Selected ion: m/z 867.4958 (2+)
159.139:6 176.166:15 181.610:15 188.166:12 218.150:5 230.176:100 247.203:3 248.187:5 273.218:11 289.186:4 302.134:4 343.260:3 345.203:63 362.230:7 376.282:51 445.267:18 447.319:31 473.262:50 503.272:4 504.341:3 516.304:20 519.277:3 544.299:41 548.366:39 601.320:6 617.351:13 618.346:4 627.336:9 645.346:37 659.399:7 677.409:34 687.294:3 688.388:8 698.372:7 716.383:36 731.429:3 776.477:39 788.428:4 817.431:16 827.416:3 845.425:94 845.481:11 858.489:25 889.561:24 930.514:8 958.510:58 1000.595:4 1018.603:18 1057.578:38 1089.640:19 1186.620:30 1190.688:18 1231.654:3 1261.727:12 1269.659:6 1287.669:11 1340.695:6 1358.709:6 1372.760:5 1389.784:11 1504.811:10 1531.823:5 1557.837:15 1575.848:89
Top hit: (+229.16)-DQATAEIVETAK(+229.16) [99%]
PTMs: a TMT 6/10/11-plex tag on the N-terminus and a TMT 6/10/11-plex tag on K12 | Molecular formula: C69[13C]8H130N16[15N]2O26 | Mass error: +9.1 ppm | Intensity explained: 72% | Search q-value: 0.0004 | Organism: Escherichia coli | Order not fixed by the main ion series: none
Fragment ions:
  376.28 y1
  447.32 y2
  548.37 y3
  677.41 y4
  776.48 y5
  889.56 y6
  1018.60 y7
  1089.64 y8
  1190.69 y9
  1261.73 y10
  1389.78 y11
  345.20 b1
  473.26 b2
  544.30 b3
  645.35 b4
  716.38 b5
  845.43 b6
  958.51 b7
  1057.58 b8
  1186.62 b9
  1287.67 b10
  1358.71 b11
  659.40 y4-H2O
  1000.60 y7-H2O
  1372.76 y11-NH3
  627.34 b4-H2O
  698.37 b5-H2O
  827.42 b6-H2O
  1269.66 b10-H2O
  1340.70 b11-H2O
  445.27 a2
  516.30 a3
  617.35 a4
  688.39 a5
  817.43 a6
  930.51 a7
  858.49 precursor-H2O++
  302.13 int. TAE

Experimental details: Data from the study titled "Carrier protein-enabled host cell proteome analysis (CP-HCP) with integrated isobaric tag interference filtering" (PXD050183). The specimen is from Escherichia coli. The sample: strain: DH5-alpha; material: cell lysate digest; medium: LB broth. Peptides were generated by digestion with trypsin. Instrument and fragmentation method: Orbitrap Fusion, HCD.